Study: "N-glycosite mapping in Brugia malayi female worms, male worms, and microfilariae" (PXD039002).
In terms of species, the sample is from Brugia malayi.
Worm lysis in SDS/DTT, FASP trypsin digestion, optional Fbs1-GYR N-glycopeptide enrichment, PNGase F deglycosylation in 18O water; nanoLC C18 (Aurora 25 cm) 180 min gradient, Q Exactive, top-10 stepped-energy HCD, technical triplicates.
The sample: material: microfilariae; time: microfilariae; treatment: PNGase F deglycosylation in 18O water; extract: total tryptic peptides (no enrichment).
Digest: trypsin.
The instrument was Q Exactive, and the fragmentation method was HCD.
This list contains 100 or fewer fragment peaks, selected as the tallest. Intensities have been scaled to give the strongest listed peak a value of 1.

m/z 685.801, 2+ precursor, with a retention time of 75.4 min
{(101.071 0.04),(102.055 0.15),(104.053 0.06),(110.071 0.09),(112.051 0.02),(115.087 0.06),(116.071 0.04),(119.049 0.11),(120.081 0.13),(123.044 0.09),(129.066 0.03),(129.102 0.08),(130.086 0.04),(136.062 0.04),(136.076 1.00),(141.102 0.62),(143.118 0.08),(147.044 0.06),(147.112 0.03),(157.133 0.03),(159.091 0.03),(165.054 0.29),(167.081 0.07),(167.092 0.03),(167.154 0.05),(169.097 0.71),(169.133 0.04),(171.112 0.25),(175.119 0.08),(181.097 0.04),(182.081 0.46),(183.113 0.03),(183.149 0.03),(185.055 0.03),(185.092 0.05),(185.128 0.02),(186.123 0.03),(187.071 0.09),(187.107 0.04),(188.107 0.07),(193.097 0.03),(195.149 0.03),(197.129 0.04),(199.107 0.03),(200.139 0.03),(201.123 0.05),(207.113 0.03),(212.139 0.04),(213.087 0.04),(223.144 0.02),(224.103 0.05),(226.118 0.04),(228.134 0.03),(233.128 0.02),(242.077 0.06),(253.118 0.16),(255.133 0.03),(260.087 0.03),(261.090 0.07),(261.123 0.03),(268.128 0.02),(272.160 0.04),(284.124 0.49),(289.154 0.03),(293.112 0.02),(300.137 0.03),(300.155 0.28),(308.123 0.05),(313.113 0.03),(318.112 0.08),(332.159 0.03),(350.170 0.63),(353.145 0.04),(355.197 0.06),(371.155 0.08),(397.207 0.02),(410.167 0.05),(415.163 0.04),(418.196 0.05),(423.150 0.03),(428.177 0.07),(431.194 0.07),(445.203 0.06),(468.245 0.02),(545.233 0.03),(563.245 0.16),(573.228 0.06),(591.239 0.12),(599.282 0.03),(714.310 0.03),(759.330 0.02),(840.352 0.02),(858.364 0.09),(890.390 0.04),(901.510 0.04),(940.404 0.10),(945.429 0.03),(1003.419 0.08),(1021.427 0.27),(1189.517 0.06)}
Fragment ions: 102.055 [imm(E)], 104.053 [imm(M)], 136.076 [imm(Y)], 143.118 [a2], 171.112 [b2], 182.081 [y1], 242.077 [int. DSG-18], 253.118 [y2], 260.087 [int. DSG], 272.160 [a3], 284.124 [int. PAD], 300.137 [int. MPA], 300.155 [b3], 308.123 [int. SGY], 318.112 [int. GEM], 332.159 [y3-18], 350.170 [y3], 371.155 [int. PADS], 415.163 [int. GEMP], 423.150 [int. DSGY], 428.177 [int. PADSG], 431.194 [b4], 591.239 [int. PADSGY], 599.282 [b6], 714.310 [b7], 840.352 [b9-18], 858.364 [b9], 940.404 [y9], 1003.419 [b10-18], 1021.427 [b10], 1189.517 [b12]
Match: LGEMPADSGYPAY
Probability correct: 99%
PTMs: none | Formula: C61H87N13O21S | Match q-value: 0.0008 | Protein: H(+)-transporting two-sector ATPase (bma-vha-13, A0A0J9XZN0) | Position in protein: 363-375 | Species: Brugia malayi | Order not shown by the fragments: L1-G2, P5-A6, S8-G9